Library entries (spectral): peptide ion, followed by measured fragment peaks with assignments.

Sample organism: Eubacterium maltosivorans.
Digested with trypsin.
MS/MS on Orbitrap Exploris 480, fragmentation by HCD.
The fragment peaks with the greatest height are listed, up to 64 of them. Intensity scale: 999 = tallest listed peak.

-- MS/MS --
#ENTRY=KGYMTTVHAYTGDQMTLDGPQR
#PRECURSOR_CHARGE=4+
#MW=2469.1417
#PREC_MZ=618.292
104.053/397 [Imm-M]|110.072/123 [Imm-H]|120.921/86|129.102/231|172.427/96
180.542/86|187.144/162 [internal TL-CO]|197.997/104|215.139/114 [internal TL]|384.198/89
400.231/182 [y3]|457.250/964 [y4]|495.244/168 [b9++]|495.757/126|572.277/999 [y5]
576.777/170 [b10++]|655.812/116 [b12++]|685.359/568 [y6]|713.326/628 [b13++]|721.840/456
763.361/116|763.852/113|768.359/201|769.347/103|777.356/775 [b14++]
786.413/524 [y7]|843.375/171|884.386/169 [b16-H2O++]|918.451/160 [b8]|989.485/122 [b9]
1480.910/114|2352.053/108
P(correct): 0.99

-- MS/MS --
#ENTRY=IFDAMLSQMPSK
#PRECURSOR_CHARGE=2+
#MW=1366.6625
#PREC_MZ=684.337
101.993/100|116.071/106|120.081/390 [Imm-F]|126.695/103|146.106/86
233.165/999 [a2]|234.144/108 [y2]|261.160/318 [b2]|318.109/114 [internal DAM]|329.181/96 [internal LSQ]
331.195/906 [y3]|334.139/334 [internal FDA]|376.187/405 [b3]|447.223/144 [b4]|462.238/304 [y4]
590.288/134 [y5]|669.424/91|677.323/640 [y6]|777.334/113|790.409/580 [y7]
791.423/162|921.447/383 [y8]|992.485/269 [y9]|1107.515/990 [y10]|1254.569/202 [y11]
P(correct): 0.99

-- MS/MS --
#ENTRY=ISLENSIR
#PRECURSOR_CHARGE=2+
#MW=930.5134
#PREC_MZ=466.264
106.764/158|110.650/146|113.270/168|129.103/160|201.086/147
201.123/342 [b2]|210.189/160|228.894/189|489.282/182 [y4]|618.321/404 [y5]
731.406/491 [y6]|818.436/999 [y7]
P(correct): 0.99